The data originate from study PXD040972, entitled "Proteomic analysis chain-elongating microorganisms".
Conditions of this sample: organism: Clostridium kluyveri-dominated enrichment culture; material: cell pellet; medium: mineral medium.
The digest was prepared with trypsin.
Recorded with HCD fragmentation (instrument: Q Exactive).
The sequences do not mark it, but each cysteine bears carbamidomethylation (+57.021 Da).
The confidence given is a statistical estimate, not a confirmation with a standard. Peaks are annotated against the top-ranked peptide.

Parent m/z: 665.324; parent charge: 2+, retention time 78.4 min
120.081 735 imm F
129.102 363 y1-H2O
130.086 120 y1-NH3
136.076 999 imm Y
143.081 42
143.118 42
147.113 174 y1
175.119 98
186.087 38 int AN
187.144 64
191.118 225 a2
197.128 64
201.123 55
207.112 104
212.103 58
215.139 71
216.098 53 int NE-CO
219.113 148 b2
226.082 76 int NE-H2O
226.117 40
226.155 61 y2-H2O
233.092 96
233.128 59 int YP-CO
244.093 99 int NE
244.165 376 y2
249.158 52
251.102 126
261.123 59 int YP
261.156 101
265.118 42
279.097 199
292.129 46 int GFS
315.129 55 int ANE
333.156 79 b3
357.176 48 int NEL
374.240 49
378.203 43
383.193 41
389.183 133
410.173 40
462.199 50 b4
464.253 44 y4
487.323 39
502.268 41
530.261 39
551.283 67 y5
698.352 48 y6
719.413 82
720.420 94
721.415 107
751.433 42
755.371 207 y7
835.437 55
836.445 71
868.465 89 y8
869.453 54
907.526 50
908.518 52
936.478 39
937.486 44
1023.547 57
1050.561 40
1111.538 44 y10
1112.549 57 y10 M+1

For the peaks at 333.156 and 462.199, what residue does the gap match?
gap=129.043; residue=glutamate (E); residue mass=129.043

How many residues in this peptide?
Its length is 12 residues.

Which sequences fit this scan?
FANELGFSGYPK
Est. probability: 99%

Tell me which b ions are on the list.
b2, b3 and b4.